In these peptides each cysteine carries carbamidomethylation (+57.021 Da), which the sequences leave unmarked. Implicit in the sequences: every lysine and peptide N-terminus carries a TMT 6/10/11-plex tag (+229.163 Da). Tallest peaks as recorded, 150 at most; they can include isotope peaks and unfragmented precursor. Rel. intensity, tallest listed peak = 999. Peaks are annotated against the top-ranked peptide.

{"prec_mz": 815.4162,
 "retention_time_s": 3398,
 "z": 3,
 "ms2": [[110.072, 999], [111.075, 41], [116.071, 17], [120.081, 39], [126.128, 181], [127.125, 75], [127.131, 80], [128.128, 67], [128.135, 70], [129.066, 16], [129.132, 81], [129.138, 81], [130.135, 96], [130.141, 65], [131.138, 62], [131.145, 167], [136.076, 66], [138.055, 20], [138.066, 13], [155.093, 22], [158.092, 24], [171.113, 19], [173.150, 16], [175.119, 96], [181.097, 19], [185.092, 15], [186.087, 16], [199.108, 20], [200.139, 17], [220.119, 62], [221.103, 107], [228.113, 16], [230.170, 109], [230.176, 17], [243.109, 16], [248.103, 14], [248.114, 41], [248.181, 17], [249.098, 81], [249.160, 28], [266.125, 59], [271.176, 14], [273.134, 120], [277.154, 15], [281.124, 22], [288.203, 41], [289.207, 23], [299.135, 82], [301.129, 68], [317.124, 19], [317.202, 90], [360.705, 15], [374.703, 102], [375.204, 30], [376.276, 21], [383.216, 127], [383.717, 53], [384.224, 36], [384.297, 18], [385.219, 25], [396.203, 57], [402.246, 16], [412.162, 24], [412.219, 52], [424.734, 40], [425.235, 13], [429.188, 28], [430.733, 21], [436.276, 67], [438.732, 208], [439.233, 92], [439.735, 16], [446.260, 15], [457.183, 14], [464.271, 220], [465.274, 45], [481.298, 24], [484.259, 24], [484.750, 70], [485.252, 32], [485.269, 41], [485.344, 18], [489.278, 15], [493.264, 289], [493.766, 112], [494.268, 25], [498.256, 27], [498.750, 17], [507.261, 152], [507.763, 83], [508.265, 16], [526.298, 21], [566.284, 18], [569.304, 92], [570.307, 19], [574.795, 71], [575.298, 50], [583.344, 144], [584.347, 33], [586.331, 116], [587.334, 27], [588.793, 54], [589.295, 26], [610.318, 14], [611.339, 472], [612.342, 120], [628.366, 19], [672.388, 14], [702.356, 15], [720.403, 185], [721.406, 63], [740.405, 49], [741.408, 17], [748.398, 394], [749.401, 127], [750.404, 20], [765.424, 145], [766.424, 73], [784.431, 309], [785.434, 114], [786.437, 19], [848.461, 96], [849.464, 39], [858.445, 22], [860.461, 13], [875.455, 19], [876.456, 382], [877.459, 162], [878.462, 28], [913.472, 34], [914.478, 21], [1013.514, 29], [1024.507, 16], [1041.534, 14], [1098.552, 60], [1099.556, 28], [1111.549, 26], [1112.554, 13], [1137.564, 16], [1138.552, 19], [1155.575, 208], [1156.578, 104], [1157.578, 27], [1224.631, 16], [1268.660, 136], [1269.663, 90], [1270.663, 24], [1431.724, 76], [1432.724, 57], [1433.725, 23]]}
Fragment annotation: 175.119 [y1] | 288.203 [y2] | 402.246 [y3] | 489.278 [y4] | 586.331 [y5] | 784.431 [y7] | 913.472 [y8] | 1041.534 [y9] | 1098.552 [y10] | 1155.575 [y11] | 1268.660 [y12] | 1431.724 [y13] | 317.202 [b1] | 464.271 [b2] | 611.339 [b3] | 748.398 [b4] | 374.703 [b4++] | 876.456 [b5] | 438.732 [b5++] | 1013.514 [b6] | 507.261 [b6++] | 588.793 [b7++] | 702.356 [b10++] | 158.092 [y1-NH3] | 271.176 [y2-NH3] | 385.219 [y3-NH3] | 569.304 [y5-NH3] | 1024.507 [y9-NH3] | 1137.564 [y11-H2O] | 1138.552 [y11-NH3] | 446.260 [b2-H2O] | 858.445 [b5-H2O] | 498.256 [b6-H2O++] | 498.750 [b6-NH3++] | 436.276 [a2] | 583.344 [a3] | 720.403 [a4] | 848.461 [a5] | 171.113 [int. LG] | 181.097 [int. PT-H2O] | 185.092 [int. PS] | 186.087 [int. GQ] | 199.108 [int. PT] | 243.109 [int. GGQ] | 249.160 [int. YL-CO] | 266.125 [int. HQ] | 273.134 [int. HY-CO] | 277.154 [int. YL] | 281.124 [int. PSN-H2O] | 299.135 [int. PSN] | 301.129 [int. HY] | 412.219 [int. PSNI] | 429.188 [int. QHY] | 610.318 [int. PTPSNI] | 110.072 [imm H] | 120.081 [imm F] | 136.076 [imm Y] | 230.170 [whole tag] | 126.128 [tag reporter] | 127.125 [tag reporter] | 127.131 [tag reporter] | 128.128 [tag reporter] | 128.135 [tag reporter] | 129.132 [tag reporter] | 129.138 [tag reporter] | 130.135 [tag reporter] | 130.141 [tag reporter] | 131.138 [tag reporter] | 131.145 [tag reporter] | 111.075 [imm H isotope] | 375.204 [b4++ isotope] | 439.233 [b5++ isotope] | 439.735 [b5++ 2nd isotope] | 465.274 [b2 isotope] | 507.763 [b6++ isotope] | 508.265 [b6++ 2nd isotope] | 570.307 [y5-NH3 isotope] | 584.347 [a3 isotope] | 587.334 [y5 isotope] | 589.295 [b7++ isotope] | 612.342 [b3 isotope] | 721.406 [a4 isotope] | 749.401 [b4 isotope] | 750.404 [b4 2nd isotope] | 785.434 [y7 isotope] | 786.437 [y7 2nd isotope] | 849.464 [a5 isotope] | 877.459 [b5 isotope] | 878.462 [b5 2nd isotope] | 914.478 [y8 isotope] | 1099.556 [y10 isotope] | 1156.578 [y11 isotope] | 1157.578 [y11 2nd isotope] | 1269.663 [y12 isotope] | 1270.663 [y12 2nd isotope] | 1432.724 [y13 isotope] | 1433.725 [y13 2nd isotope]
Best candidate: SFFHQHYLGGQEPTPSNIR
Confidence in the match: very strong
Next best: -
Modifications: only the fixed ones
Monoisotopic mass: 2443.2236 Da
Error: +1.3 ppm
Intensity explained: 79%
Bond coverage: 17 of 18
Observed mass: 2443.227 Da

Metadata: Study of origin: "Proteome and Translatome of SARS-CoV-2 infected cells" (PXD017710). The sample derives from Homo sapiens. Sample details: run type: fraction series; material: cells; fraction: 8. Peptides were produced with trypsin as the protease. Fragmentation was carried out by HCD, with Q Exactive HF as the instrument.